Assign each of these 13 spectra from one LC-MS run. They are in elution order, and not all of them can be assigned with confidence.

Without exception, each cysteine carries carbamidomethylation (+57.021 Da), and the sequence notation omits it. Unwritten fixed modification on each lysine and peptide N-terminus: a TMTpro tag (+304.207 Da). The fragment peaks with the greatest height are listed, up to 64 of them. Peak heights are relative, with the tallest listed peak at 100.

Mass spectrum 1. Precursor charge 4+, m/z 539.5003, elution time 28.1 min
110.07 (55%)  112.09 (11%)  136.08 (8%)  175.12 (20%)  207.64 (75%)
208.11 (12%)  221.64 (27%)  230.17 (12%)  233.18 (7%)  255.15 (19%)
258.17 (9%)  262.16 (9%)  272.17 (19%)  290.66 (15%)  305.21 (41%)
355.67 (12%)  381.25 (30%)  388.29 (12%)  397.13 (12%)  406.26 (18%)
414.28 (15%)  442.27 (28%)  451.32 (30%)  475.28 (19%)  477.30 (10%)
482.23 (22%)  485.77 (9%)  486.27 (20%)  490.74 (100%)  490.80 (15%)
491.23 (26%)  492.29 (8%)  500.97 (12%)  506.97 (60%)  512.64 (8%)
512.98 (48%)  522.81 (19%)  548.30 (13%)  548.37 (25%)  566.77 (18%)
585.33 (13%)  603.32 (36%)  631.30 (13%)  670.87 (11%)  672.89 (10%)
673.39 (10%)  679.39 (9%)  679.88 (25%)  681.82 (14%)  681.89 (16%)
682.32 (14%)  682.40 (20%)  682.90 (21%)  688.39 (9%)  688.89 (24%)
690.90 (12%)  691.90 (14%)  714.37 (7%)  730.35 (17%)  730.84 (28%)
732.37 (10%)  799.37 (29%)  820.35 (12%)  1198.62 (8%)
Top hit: HSS(ph)PTEERDEPAYPR
Confidence in the match: medium
Alternatives: HS(ph)SPTEERDEPAYPR [very low]
Protein: Mitogen-activated protein kinase kinase kinase 4 (MAP3K4, Q9Y6R4)
Labelled peaks (first sequence): 110.07 [immonium H]; 305.21 [cleaved tag]; 603.32 [y5]; 442.27 [b1]; 221.64 [b1 2+]; 175.12 [y1]; 272.17 [y2]; 255.15 [y2-NH3]; 566.77 [y9 2+]; 730.35 [y12 2+]; 414.28 [a1]; 682.32 [y11 2+ isotope]; 681.82 [y11 2+]; 631.30 [y10 2+]; 112.09 [immonium R-NH3]; 732.37 [y6]; 136.08 [immonium Y]

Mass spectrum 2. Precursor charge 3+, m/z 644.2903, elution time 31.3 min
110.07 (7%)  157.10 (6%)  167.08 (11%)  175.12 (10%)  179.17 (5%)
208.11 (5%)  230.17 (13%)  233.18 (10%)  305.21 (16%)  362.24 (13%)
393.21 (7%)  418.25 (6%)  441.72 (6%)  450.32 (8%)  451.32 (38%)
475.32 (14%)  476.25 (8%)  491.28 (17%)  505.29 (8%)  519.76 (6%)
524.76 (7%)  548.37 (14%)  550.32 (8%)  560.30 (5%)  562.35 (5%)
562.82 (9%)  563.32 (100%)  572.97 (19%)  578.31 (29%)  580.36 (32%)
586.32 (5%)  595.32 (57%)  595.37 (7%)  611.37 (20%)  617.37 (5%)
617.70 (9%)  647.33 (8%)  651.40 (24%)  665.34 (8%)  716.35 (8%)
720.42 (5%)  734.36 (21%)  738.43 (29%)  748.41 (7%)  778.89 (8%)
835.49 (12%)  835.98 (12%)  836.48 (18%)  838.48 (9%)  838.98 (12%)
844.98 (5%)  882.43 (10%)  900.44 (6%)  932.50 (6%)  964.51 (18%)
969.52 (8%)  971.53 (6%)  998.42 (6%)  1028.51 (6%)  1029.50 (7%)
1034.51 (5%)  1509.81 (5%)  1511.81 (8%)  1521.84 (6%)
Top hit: GESSS(ph)PS(ph)PSAEK
Confidence in the match: fairly high
Modifications: phosphorylation on S5 and phosphorylation on S7
Cleavages seen: 9 of 11
Protein: Protein ITPRID2 (ITPRID2, P28290)
Labelled peaks: 451.32 [y1]; 580.36 [y2]; 578.31 [b3]; 738.43 [y4]; 651.40 [y3]; 734.36 [b5-H3PO4]; 491.28 [b2]; 305.21 [cleaved tag]; 362.24 [b1]; 835.49 [y5]; 647.33 [b4-H2O]; 665.34 [b4]; 550.32 [a3]; 998.42 [b7-H3PO4]; 418.25 [y5 2+]; 720.42 [y4-H2O]; 562.35 [y2-H2O]; 560.30 [b3-H2O]

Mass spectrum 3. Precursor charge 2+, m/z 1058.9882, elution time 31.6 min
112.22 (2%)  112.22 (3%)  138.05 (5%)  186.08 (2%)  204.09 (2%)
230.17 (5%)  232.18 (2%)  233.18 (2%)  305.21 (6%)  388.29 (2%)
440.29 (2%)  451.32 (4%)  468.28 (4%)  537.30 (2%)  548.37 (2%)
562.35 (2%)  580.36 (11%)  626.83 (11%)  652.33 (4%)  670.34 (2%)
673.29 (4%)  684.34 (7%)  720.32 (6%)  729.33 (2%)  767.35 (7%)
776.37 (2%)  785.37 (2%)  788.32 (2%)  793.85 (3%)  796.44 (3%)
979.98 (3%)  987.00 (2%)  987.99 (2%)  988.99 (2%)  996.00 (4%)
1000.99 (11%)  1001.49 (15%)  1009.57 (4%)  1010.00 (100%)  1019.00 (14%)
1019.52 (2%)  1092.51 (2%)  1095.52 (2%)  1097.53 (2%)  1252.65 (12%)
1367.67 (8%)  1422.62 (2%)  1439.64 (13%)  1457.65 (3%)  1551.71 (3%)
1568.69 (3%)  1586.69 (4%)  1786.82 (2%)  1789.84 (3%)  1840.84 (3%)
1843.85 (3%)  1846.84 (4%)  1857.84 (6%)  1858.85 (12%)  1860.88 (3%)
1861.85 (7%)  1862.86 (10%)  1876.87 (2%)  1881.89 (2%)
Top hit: YS(ph)DDGNRETDEK
Confidence in the match: high
Modifications: phosphorylation on S2
Cleavages seen: 6 of 11
Protein: RAB11-binding protein RELCH (RELCH, Q9P260)
Labelled peaks: 1010.00 [parent-H3PO4 2+]; 1439.64 [b10-H3PO4]; 1252.65 [y8]; 626.83 [y8 2+]; 580.36 [y2]; 1367.67 [y9]; 767.35 [b4-H3PO4]; 684.34 [y9 2+]; 305.21 [cleaved tag]; 720.32 [b10-H3PO4 2+]; 652.33 [b3-H3PO4]; 451.32 [y1]; 468.28 [b1]; 1568.69 [b11-H3PO4]; 1551.71 [y11-H3PO4]; 796.44 [y4]; 537.30 [b2-H3PO4]; 440.29 [a1]; 776.37 [y11-H3PO4 2+]; 562.35 [y2-H2O]

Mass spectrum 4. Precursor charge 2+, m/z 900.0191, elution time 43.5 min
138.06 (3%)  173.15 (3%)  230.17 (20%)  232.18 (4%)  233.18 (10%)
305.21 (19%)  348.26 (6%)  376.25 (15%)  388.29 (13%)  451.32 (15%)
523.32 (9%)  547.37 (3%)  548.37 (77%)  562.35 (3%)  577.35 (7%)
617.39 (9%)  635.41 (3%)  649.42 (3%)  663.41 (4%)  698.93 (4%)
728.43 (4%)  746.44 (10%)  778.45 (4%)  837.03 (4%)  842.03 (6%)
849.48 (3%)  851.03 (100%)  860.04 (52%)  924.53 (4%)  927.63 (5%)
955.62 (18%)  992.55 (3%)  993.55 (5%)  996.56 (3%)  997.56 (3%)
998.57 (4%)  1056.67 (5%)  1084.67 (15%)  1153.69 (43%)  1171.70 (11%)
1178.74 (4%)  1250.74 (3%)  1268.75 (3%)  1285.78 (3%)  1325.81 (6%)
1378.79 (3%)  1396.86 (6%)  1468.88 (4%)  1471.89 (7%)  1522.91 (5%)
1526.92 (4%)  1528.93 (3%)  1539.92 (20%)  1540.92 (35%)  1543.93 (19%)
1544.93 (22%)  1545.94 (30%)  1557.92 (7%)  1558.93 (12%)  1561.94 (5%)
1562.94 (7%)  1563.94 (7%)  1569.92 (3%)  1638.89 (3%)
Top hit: AFKES(ph)PK
Confidence in the match: high
Modifications: phosphorylation on S5
Cleavages seen: 6 of 6
Protein: Proliferation marker protein Ki-67 (MKI67, P46013)
Labelled peaks: 851.03 [parent-H3PO4 2+]; 548.37 [y2]; 1153.69 [b5-H3PO4]; 305.21 [cleaved tag]; 955.62 [b3]; 1084.67 [b4]; 376.25 [b1]; 451.32 [y1]; 746.44 [y4-H3PO4]; 617.39 [y3-H3PO4]; 523.32 [b2]; 577.35 [b5-H3PO4 2+]; 1325.81 [y6-H3PO4]; 348.26 [a1]; 927.63 [a3]; 1056.67 [a4]; 663.41 [y6-H3PO4 2+]; 1178.74 [y5-H3PO4]; 1250.74 [b6-H3PO4]; 562.35 [internal-KE]

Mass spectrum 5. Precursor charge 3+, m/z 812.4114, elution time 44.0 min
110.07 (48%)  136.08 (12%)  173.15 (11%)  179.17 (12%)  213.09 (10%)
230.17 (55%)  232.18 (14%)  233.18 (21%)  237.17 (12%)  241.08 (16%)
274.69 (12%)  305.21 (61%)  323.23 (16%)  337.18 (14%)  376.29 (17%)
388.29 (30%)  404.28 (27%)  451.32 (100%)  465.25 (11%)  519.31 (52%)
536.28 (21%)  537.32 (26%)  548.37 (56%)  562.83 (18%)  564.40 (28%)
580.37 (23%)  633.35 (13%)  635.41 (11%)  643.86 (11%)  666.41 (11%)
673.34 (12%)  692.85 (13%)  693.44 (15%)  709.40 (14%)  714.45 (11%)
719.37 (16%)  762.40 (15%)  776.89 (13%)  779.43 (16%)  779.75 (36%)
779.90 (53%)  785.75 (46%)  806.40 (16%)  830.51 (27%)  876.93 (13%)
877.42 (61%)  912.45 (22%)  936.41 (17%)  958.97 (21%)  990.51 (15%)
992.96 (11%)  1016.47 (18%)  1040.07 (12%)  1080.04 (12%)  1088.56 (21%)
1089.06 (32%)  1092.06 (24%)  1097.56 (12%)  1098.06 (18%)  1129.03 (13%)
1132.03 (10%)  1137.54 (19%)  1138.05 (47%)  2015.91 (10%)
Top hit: VDNEDIY(ph)ESRHEIK
Confidence in the match: fairly high
Modifications: phosphorylation on Y7
Cleavages seen: 11 of 13
Protein: Tyrosine-protein kinase FRK (FRK, P42685)
Labelled peaks: 451.32 [y1]; 877.42 [b5]; 305.21 [cleaved tag]; 779.90 [y9 2+]; 519.31 [b2]; 110.07 [immonium H]; 779.75 [parent-H3PO4 3+]; 564.40 [y2]; 404.28 [b1]; 830.51 [y4]; 537.32 [y6 2+]; 958.97 [y12 2+]; 1016.47 [y13 2+]; 936.41 [b12 2+]; 376.29 [a1]; 806.40 [parent-H2O 3+]; 990.51 [b6]; 693.44 [y3]; 762.40 [b4]; 633.35 [b3]; 136.08 [immonium Y]; 992.96 [b13 2+]

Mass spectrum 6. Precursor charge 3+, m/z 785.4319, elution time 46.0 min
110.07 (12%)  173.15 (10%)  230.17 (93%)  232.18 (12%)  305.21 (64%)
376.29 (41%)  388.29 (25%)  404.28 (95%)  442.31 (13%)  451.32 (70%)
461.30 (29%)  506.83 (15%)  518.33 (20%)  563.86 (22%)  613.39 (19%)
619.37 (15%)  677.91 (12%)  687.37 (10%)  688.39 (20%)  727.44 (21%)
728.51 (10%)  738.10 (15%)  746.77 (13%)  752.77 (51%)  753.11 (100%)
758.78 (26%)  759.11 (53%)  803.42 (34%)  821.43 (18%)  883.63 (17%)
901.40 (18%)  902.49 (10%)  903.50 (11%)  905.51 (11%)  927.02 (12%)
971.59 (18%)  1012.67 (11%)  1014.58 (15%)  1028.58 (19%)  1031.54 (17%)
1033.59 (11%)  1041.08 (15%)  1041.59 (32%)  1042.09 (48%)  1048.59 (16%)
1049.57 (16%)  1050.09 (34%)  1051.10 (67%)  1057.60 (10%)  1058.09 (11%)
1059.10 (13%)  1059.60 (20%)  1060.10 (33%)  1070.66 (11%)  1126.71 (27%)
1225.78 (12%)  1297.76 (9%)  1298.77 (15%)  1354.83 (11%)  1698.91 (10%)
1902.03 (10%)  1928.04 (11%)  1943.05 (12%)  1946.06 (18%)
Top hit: VGGTS(ph)DVEVNEKK
Confidence in the match: high
Modifications: phosphorylation on S5
Cleavages seen: 11 of 12
Protein: 60 kDa heat shock protein, mitochondrial (HSPD1, P10809)
Labelled peaks: 753.11 [parent-H3PO4 3+ isotope]; 404.28 [b1]; 451.32 [y1]; 305.21 [cleaved tag]; 752.77 [parent-H3PO4 3+]; 376.29 [a1]; 803.42 [b6-H3PO4]; 461.30 [b2]; 1126.71 [y4]; 563.86 [y4 2+]; 727.44 [y7 2+]; 688.39 [b5-H3PO4]; 518.33 [b3]; 613.39 [y5 2+]; 901.40 [b6]; 1031.54 [b8-H3PO4]; 883.63 [y2]; 506.83 [y3 2+]; 619.37 [b4]; 442.31 [y2 2+]; 1225.78 [y5]; 677.91 [y6 2+]; 927.02 [y12-H3PO4 2+]; 1012.67 [y3]; 903.50 [b12-H3PO4 2+]; 902.49 [b7-H3PO4]

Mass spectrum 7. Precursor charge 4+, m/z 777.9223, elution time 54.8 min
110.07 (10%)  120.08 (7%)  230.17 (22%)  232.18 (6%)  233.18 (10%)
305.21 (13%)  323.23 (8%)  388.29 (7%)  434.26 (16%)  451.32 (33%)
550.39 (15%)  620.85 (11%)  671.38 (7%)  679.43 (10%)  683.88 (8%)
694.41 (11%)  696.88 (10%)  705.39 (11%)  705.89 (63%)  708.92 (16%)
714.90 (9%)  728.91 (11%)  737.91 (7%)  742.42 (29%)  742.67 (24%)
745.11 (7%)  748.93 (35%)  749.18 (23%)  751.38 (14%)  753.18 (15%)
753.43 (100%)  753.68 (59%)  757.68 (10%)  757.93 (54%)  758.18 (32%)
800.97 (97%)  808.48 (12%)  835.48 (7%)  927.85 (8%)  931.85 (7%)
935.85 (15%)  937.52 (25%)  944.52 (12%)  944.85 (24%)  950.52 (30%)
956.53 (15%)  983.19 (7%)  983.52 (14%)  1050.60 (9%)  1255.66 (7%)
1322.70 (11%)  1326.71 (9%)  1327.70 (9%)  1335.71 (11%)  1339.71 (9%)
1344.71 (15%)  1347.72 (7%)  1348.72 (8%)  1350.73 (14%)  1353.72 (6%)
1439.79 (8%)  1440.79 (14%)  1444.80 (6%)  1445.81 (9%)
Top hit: ETSEGKTS(ph)PSPIRIEEEVK
Confidence in the match: fairly high
Alternatives: ETSEGKTSPS(ph)PIRIEEEVK [very low]
Modifications: phosphorylation on S8
Cleavages seen: 12 of 18
Protein: Histone acetyltransferase KAT6B (KAT6B, Q8WYB5)
Labelled peaks (first sequence): 753.43 [parent-H3PO4 4+]; 800.97 [y11 2+]; 705.89 [b8-H3PO4 2+]; 753.68 [parent-H3PO4 4+ isotope]; 451.32 [y1]; 937.52 [y5]; 434.26 [b1]; 708.92 [y9 2+]; 550.39 [y2]; 751.38 [b4]; 305.21 [cleaved tag]; 808.48 [y4]; 620.85 [b6 2+]; 679.43 [y3]; 1050.60 [y6]; 671.38 [b7 2+]; 835.48 [y12-H3PO4 2+]

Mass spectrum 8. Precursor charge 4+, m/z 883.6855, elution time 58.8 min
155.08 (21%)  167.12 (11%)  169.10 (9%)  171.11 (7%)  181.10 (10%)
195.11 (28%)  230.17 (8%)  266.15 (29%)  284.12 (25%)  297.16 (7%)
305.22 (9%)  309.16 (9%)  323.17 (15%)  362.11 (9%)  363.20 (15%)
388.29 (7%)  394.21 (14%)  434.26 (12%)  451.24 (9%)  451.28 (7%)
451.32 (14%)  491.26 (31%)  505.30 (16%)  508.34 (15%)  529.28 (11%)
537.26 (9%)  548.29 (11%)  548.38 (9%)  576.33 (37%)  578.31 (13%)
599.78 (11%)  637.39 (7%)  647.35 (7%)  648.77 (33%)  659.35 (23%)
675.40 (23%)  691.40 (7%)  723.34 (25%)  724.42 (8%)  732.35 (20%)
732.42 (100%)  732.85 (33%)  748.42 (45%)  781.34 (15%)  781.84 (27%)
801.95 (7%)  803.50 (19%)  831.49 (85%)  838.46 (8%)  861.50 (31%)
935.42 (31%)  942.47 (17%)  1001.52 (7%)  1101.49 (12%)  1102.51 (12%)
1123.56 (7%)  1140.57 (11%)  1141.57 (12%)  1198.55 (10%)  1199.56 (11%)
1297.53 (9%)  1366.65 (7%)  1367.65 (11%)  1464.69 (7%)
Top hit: EAAVGVPPPAQPAPGEPTPPAPPS(ph)PDWTSSSR
Confidence in the match: fairly high
Modifications: phosphorylation on S24
Cleavages seen: 11 of 31
Protein: Proline-rich protein 15 (PRR15, Q8IV56)
Labelled peaks: 732.42 [b5]; 831.49 [b6]; 576.33 [b3]; 648.77 [y11 2+]; 732.85 [y14-H3PO4 2+ isotope]; 935.42 [y8]; 491.26 [internal-PPPAQ]; 266.15 [internal-PPA]; 781.84 [y14 2+ isotope]; 723.34 [y6]; 284.12 [internal-PGE]; 675.40 [b4]; 732.35 [y14-H3PO4 2+]; 803.50 [a6]; 505.30 [b2]; 363.20 [internal-PPPA]; 781.34 [y14 2+]; 323.17 [internal-PAPG]; 394.21 [internal-PPAQ]; 434.26 [b1]; 1101.49 [y10-H3PO4]; 1199.56 [y11-H3PO4 isotope]; 599.78 [y11-H3PO4 2+]; 1367.65 [y13-H3PO4 isotope]; 1198.55 [y11-H3PO4]; 362.11 [internal-PPS(ph)]; 305.22 [cleaved tag]; 537.26 [y5]; 1366.65 [y13-H3PO4]; 297.16 [internal-PAQ]

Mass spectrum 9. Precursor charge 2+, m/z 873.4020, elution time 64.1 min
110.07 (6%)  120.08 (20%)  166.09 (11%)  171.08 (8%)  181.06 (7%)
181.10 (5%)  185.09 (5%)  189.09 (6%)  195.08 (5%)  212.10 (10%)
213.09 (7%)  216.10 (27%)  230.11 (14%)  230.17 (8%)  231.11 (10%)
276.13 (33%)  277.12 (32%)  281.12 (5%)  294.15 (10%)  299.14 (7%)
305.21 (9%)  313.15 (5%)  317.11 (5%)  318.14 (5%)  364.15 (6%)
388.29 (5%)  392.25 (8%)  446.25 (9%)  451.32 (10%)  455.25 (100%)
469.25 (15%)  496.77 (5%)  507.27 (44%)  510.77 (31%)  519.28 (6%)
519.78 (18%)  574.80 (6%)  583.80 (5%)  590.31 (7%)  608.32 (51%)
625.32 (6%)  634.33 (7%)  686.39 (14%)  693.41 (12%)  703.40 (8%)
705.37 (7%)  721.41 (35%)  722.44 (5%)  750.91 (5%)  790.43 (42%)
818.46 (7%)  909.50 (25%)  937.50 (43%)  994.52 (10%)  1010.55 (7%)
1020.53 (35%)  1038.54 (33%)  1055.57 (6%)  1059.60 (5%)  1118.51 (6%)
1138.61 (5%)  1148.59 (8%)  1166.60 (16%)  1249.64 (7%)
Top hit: SDTIS(ph)FTQTSQF
Confidence in the match: high
Modifications: phosphorylation on S5
Cleavages seen: 6 of 11
Protein: Excitatory amino acid transporter 3 (SLC1A1, P43005)
Labelled peaks: 608.32 [b3]; 507.27 [b2]; 937.50 [b6-H3PO4]; 790.43 [b5-H3PO4]; 721.41 [b4]; 276.13 [y2-H2O]; 1038.54 [b7-H3PO4]; 277.12 [y2-NH3]; 120.08 [immonium F]; 1166.60 [b8-H3PO4]; 693.41 [a4]; 166.09 [y1]; 294.15 [y2]; 305.21 [cleaved tag]; 392.25 [b1]; 703.40 [b4-H2O]; 590.31 [b3-H2O]; 364.15 [y3-NH3]; 1118.51 [b7-H2O]

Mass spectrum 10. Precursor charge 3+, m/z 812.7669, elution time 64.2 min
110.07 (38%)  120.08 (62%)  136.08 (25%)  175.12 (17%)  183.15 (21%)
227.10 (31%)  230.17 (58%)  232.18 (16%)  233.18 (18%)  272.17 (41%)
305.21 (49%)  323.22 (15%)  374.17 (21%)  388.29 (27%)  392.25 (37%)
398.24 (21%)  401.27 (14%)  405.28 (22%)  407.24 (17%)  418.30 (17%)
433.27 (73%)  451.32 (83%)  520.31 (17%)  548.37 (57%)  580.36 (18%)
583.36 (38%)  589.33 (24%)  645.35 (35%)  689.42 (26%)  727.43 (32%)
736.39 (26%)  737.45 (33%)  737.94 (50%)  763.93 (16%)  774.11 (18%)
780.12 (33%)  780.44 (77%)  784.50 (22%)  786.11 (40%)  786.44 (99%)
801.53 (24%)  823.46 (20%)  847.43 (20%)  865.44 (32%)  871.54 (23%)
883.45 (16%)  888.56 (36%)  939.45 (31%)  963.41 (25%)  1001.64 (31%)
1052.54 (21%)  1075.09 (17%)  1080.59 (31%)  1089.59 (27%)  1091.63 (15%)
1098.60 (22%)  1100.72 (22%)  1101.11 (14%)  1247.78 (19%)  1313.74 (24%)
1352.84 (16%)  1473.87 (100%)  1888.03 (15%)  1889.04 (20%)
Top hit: QSS(ph)FEPEFVISPRPK
Confidence in the match: fairly high
Modifications: phosphorylation on S3
Cleavages seen: 10 of 14
Protein: RecQ-mediated genome instability protein 1 (RMI1, Q9H9A7)
Labelled peaks: 1473.87 [y10]; 451.32 [y1]; 433.27 [b1]; 120.08 [immonium F]; 548.37 [y2]; 737.94 [y10 2+ isotope]; 305.21 [cleaved tag]; 888.56 [y5]; 780.12 [parent-H3PO4 3+]; 737.45 [y10 2+]; 865.44 [b5-H3PO4]; 1001.64 [y6]; 736.39 [b4-H3PO4]; 963.41 [b5]; 801.53 [y4]; 589.33 [b3-H3PO4]; 871.54 [y5-NH3]; 1100.72 [y7]; 405.28 [a1]; 784.50 [y4-NH3]; 374.17 [internal-FEP]; 1247.78 [y8]; 520.31 [b2]; 401.27 [y4 2+]

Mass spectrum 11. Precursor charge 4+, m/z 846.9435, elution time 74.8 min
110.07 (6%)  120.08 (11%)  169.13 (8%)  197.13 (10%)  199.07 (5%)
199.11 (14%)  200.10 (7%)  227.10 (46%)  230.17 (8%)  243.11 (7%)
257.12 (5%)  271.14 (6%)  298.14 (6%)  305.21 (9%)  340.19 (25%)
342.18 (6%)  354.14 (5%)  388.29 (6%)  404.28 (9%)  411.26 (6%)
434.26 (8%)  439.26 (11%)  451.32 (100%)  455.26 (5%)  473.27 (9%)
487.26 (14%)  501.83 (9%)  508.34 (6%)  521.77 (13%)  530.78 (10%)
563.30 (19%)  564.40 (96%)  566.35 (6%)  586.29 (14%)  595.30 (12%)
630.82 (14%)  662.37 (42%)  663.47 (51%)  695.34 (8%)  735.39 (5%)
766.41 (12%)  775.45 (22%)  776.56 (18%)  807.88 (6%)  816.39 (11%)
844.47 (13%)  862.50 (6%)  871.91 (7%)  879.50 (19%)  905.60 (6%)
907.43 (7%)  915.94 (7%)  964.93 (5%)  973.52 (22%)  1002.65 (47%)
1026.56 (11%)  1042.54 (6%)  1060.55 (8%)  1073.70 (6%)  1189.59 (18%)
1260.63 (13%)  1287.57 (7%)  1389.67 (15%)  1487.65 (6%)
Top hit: EEVLS(ph)ESEAENQQAGAAALAPEIVIK
Confidence in the match: fairly high
Alternatives: EEVLSES(ph)EAENQQAGAAALAPEIVIK [very low]
Modifications: phosphorylation on S5
Cleavages seen: 13 of 25
Protein: Anaphase-promoting complex subunit 4 (ANAPC4, Q9UJX5)
Labelled peaks (first sequence): 451.32 [y1]; 564.40 [y2]; 663.47 [y3]; 1002.65 [y6]; 227.10 [internal-PE]; 662.37 [b3]; 340.19 [internal-PEI]; 775.45 [b4]; 973.52 [b6-H3PO4]; 563.30 [b2]; 776.56 [y4]; 1189.59 [b8-H3PO4]; 1389.67 [b10-H3PO4]; 199.11 [internal-PE-CO]; 844.47 [b5-H3PO4]; 1260.63 [b9-H3PO4]; 439.26 [internal-PEIV]; 501.83 [y6 2+]; 305.21 [cleaved tag]; 434.26 [b1]; 1060.55 [b7-H3PO4]; 200.10 [internal-QA]; 243.11 [internal-NQ]; 1287.57 [b8]; 1073.70 [y7]; 1487.65 [b10]; 271.14 [internal-AGAA]; 298.14 [internal-APE]; 905.60 [y5]; 257.12 [internal-QQ]

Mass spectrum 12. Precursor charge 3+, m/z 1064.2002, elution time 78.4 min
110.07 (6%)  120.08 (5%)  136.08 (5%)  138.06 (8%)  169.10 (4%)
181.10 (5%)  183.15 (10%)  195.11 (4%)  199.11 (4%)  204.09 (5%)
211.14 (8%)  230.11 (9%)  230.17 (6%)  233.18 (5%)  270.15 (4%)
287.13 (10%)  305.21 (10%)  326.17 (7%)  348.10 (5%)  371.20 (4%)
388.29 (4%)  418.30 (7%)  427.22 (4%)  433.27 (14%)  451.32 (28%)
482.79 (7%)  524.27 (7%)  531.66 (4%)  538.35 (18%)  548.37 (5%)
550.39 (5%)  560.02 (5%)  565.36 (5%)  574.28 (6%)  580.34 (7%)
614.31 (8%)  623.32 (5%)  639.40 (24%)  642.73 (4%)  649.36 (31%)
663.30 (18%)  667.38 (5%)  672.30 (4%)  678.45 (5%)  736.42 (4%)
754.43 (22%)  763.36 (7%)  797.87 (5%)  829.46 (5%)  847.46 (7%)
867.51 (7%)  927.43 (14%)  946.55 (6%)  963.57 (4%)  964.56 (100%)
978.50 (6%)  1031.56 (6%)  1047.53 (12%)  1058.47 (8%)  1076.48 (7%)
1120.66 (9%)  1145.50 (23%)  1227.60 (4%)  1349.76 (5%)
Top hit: QFS(ph)PTMS(ph)PTLSSITQGVPLDTSK
Confidence in the match: fairly high
Modifications: phosphorylation on S3 and phosphorylation on S7
Cleavages seen: 11 of 22
Protein: CREB-regulated transcription coactivator 2 (CRTC2, Q53ET0)
Labelled peaks: 964.56 [y6]; 649.36 [b3-H3PO4]; 451.32 [y1]; 639.40 [y3]; 1145.50 [b7-H3PO4]; 754.43 [y4]; 538.35 [y2]; 433.27 [b1]; 927.43 [b5-H2O]; 305.21 [cleaved tag]; 183.15 [internal-PL-CO]; 287.13 [internal-TQG]; 230.11 [internal-TQ]; 1120.66 [y8]; 211.14 [internal-PL]; 1058.47 [b6-H2O]; 867.51 [y5]; 326.17 [internal-PLD]; 1076.48 [b6]; 482.79 [y6 2+]; 847.46 [b5-H3PO4]; 580.34 [b2]; 978.50 [b6-H3PO4]; 946.55 [y6-H2O]; 1349.76 [y10]; 181.10 [internal-PT-H2O]; 120.08 [immonium F]; 736.42 [y4-H2O]; 427.22 [internal-PLDT]; 199.11 [internal-PT]

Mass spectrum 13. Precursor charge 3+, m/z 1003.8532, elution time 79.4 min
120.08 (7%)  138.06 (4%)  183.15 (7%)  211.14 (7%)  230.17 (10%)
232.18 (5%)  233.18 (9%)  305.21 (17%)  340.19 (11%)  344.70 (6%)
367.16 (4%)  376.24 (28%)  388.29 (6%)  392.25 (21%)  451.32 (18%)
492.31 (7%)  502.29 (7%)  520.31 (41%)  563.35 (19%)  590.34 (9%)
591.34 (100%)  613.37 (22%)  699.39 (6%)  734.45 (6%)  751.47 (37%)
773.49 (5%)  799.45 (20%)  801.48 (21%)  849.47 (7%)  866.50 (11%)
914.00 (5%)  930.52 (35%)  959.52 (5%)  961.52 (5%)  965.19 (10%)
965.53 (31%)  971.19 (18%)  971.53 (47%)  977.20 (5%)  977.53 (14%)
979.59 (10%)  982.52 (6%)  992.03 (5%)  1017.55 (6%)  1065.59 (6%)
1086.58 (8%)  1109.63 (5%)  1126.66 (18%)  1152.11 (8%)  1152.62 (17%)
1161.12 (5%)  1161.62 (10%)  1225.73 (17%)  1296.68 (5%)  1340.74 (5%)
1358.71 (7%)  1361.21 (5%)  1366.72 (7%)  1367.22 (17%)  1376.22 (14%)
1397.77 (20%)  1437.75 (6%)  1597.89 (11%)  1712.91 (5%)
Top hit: SQAPLESS(ph)LDSLGDVFLDSGRK
Confidence in the match: fairly high
Modifications: phosphorylation on S8
Cleavages seen: 16 of 21
Protein: Nuclear mitotic apparatus protein 1 (NUMA1, Q14980)
Labelled peaks: 591.34 [b3]; 971.53 [parent-H3PO4 3+ isotope]; 520.31 [b2]; 751.47 [y4]; 930.52 [b6]; 376.24 [y4 2+]; 613.37 [y8 2+]; 801.48 [b5]; 392.25 [b1]; 1397.77 [y10]; 799.45 [y12 2+]; 563.35 [a3]; 971.19 [parent-H3PO4 3+]; 1126.66 [y7]; 451.32 [y1]; 305.21 [cleaved tag]; 1225.73 [y8]; 1597.89 [y12]; 340.19 [internal-PLE]; 866.50 [y5]; 1161.62 [y19-H3PO4 2+ isotope]; 979.59 [y6]; 1086.58 [b8-H3PO4]; 211.14 [internal-PL]; 849.47 [y5-NH3]; 492.31 [a2]; 183.15 [internal-PL-CO]; 120.08 [immonium F]; 502.29 [b2-H2O]; 734.45 [y4-NH3]; 699.39 [y10 2+]; 1017.55 [b7]; 1340.74 [y9]; 773.49 [a5]; 1161.12 [y19-H3PO4 2+]; 1712.91 [y13]; 1109.63 [y7-NH3]

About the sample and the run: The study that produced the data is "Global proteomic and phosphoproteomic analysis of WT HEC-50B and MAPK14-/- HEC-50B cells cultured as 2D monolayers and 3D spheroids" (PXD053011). This one is from Homo sapiens. The sample: strain: HEC-50B; material: cells; time: 12 days culture; extract: phosphopeptides (Fe-NTA enrichment); mixed conditions: wild type and MAPK14 knockout, 2D monolayer and 3D spheroid; fraction: 3. Proteins were proteolysed with trypsin. Acquisition details: instrument Orbitrap Exploris 480, fragmentation HCD.